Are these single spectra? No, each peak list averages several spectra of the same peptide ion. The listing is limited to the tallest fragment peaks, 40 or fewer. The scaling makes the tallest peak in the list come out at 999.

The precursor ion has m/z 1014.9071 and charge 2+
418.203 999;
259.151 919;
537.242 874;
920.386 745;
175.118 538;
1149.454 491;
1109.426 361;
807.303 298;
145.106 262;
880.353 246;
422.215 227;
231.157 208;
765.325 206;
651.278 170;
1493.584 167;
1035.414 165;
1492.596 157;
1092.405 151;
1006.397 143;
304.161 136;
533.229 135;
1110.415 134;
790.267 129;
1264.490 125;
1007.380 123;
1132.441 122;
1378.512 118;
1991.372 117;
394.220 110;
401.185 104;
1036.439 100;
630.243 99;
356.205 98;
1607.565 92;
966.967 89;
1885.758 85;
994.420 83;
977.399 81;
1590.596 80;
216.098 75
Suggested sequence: [+144.1021]-NYDNNDNDIC[+57.0215]NDNER - 99%
Calculated mass: 2027.7997 Da
Cleavages seen: 13 of 14
Residues the ladder does not order: C10-N11
Fragment annotation: cleaved tag 145.106 | y1 175.118 | a1 231.157 | b1 259.151 | y2 304.161 | a2 394.220 | y3 418.203 | b2 422.215 | y4 533.229 | b3 537.242 | y5-NH3 630.243 | b4 651.278 | b5 765.325 | y6 807.303 | b6 880.353 | y7 920.386 | precursor-NH3++ 1006.397 | y8 1035.414 | b8-NH3 1092.405 | b8 1109.426 | b8 13C 1110.415 | y9 1149.454 | y10 1264.490 | y11 1378.512

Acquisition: Species: Plasmodium falciparum. Fragmentation was carried out by HCD.